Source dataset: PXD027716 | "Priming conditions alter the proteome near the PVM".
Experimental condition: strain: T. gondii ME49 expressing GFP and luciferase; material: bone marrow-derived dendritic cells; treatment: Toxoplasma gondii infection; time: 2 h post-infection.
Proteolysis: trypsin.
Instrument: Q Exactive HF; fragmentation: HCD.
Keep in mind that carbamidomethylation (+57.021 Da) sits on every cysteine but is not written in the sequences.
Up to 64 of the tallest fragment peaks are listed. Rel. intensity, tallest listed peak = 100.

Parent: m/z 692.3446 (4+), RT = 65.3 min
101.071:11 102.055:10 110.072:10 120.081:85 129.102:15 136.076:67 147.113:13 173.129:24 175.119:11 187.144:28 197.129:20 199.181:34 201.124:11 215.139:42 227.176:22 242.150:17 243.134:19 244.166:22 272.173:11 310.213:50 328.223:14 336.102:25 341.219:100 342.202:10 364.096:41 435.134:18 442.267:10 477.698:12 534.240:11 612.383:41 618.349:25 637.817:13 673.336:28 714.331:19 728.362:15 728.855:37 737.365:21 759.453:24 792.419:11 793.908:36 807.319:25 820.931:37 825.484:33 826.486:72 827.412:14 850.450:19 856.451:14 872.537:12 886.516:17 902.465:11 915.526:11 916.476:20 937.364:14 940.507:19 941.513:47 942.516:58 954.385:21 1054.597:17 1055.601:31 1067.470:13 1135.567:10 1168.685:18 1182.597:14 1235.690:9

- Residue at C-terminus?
  That is lysine (K).

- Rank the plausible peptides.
  M[Oxidation]DNSTIEFLLLQASDGIHHWTPPK
Confidence: very high, 99%

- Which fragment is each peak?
  341.219 → y(3)
120.081 → imm F
728.855 → y(13)-NH3++
793.908 → y(14)++
673.336 → y(12)++
807.319 → b(7)
244.166 → y(2)
737.365 → y(13)++
954.385 → b(8)
850.450 → y(15)++
728.362 → y(13)-H2O++
129.102 → y(1)-H2O
937.364 → b(8)-NH3
147.113 → y(1)
637.817 → y(11)++
1067.470 → b(9)
101.071 → imm Q
902.465 → y(7)
110.072 → imm H
102.055 → imm E
442.267 → y(4)

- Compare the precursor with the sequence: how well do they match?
  The m/z calculates to 692.3444, so the error is +0.4 ppm.

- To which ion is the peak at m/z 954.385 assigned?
  The peak at m/z 954.385 belongs to b(8), i.e. the first 8 residues (MDNSTIEF), charge 1+.

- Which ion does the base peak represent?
  The peak at m/z 341.219 comes from y(3), that is, the last 3 residues (PPK), charge 1+.